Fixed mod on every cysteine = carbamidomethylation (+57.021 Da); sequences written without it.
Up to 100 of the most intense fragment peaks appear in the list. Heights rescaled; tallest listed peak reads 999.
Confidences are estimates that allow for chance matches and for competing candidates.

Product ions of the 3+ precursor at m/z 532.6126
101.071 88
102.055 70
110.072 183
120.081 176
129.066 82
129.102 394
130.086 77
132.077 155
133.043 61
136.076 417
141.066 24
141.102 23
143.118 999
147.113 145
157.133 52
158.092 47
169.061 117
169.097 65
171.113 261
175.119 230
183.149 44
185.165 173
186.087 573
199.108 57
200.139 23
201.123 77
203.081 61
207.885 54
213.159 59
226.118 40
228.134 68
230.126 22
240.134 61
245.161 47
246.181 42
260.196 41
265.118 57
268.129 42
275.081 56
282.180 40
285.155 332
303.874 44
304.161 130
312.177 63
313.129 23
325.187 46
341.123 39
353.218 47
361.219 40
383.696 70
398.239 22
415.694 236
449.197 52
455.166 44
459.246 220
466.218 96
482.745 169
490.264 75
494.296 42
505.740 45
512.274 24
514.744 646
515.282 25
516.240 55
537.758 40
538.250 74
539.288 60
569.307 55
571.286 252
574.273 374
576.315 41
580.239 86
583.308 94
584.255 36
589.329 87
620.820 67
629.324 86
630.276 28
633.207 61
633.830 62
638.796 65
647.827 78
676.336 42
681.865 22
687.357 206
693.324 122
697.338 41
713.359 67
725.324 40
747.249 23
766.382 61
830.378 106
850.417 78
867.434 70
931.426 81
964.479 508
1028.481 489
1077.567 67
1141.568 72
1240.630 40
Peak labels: 175.119 -> y1 | 304.161 -> y2 | 580.239 -> y4 | 693.324 -> y5 | 830.378 -> y6 | 415.694 -> y6++ | 931.426 -> y7 | 466.218 -> y7++ | 1028.481 -> y8 | 514.744 -> y8++ | 1141.568 -> y9 | 571.286 -> y9++ | 1240.630 -> y10 | 620.820 -> y10++ | 713.359 -> y12++ | 171.113 -> b2 | 228.134 -> b3 | 158.092 -> y1-NH3 | 516.240 -> y4-CH4SO | 629.324 -> y5-CH4SO | 766.382 -> y6-CH4SO | 383.696 -> y6-CH4SO++ | 867.434 -> y7-CH4SO | 964.479 -> y8-CH4SO | 482.745 -> y8-CH4SO++ | 505.740 -> y8-H2O++ | 1077.567 -> y9-CH4SO | 539.288 -> y9-CH4SO++ | 676.336 -> y11-NH3++ | 143.118 -> a2 | 200.139 -> a3 | 285.155 -> int(GQV) | 398.239 -> int(IGQV) | 725.324 -> int(PTHLM(ox)E) | 101.071 -> immonium Q | 102.055 -> immonium E | 110.072 -> immonium H
Assignment: GIGQVLPTHLM(ox)EER
Assignment confidence: almost certain
Lower-ranked matches: none
Modifications: oxidation on M11
Elemental formula: C68H114N20O22S
Precursor error: +1.4 ppm
Bonds covered: 11 of 13
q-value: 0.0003
Protein: Focal adhesion kinase 1 (PTK2, Q05397)
Species: Homo sapiens
Residues the ladder does not order: G1-I2, M11-E12

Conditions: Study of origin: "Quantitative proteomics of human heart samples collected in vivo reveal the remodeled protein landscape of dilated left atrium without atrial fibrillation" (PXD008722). Sample from Homo sapiens. Experimental condition: material: right atrium biopsy; clinical group: mitral valve regurgitation; fraction: 10. Peptides were generated by digestion with trypsin. The instrument was Q Exactive, and the fragmentation method was HCD.